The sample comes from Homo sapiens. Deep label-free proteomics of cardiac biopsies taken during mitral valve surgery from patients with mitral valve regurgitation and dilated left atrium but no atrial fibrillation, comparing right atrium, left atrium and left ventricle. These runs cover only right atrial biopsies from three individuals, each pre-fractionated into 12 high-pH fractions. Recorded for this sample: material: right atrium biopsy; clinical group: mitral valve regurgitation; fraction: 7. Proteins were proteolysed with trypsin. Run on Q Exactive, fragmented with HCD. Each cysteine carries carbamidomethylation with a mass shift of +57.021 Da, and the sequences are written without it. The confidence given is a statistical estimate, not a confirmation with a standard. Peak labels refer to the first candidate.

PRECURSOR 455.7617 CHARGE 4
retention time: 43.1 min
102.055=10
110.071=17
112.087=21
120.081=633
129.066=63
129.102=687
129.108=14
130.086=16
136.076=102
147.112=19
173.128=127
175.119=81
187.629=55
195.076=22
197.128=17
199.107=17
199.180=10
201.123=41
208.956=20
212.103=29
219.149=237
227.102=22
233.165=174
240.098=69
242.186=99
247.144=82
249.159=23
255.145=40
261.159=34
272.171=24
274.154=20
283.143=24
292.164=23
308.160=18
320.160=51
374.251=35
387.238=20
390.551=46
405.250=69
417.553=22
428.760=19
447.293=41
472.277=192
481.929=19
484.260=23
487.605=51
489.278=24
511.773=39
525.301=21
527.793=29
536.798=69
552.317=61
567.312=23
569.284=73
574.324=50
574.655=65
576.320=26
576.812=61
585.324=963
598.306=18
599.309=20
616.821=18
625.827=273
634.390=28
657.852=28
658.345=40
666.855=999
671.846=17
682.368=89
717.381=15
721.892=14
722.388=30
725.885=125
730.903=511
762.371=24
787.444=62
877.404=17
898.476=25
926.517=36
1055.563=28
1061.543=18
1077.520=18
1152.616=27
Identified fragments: 666.855 = y11++, 585.324 = y10++, 120.081 = imm F, 730.903 = y12++, 219.149 = a2, 472.277 = y8++, 233.165 = int(FL-CO), 173.128 = int(SL-CO), 136.076 = imm Y, 242.186 = int(LK), 247.144 = b2, 175.119 = y1, 536.798 = y9++, 405.250 = int(LKY), 574.655 = y14+++ M+1, 787.444 = y13++, 576.812 = y10-NH3++, 552.317 = int(FLKY), 487.605 = y12+++, 574.324 = y14+++, 390.551 = y10+++, 201.123 = int(SL), 255.145 = y2-NH3, 658.345 = y11-NH3++, 926.517 = y8-NH3, 261.159 = int(FL), 722.388 = y12-NH3++, 527.793 = y9-H2O++, 657.852 = y11-H2O++, 1055.563 = y9-NH3, 1152.616 = y10-NH3, 576.320 = y10-H2O++, 272.171 = y2, 292.164 = int(KY), 227.102 = int(PE), 525.301 = y13+++, 112.087 = imm R-NH3, 428.760 = y7++, 199.107 = int(PE-CO), 721.892 = y12-H2O++, 102.055 = imm E
Candidate peptides:
1) VFLKYPESLRPAFPR	very high, 99%
Elemental formula: C88H134N22O20
Calculated monoisotopic mass: 1819.0145 Da
Explained intensity: 71%
Protein's organism: Homo sapiens
Neutral mass: 1819.018 Da
Order taken from the database: L9-F13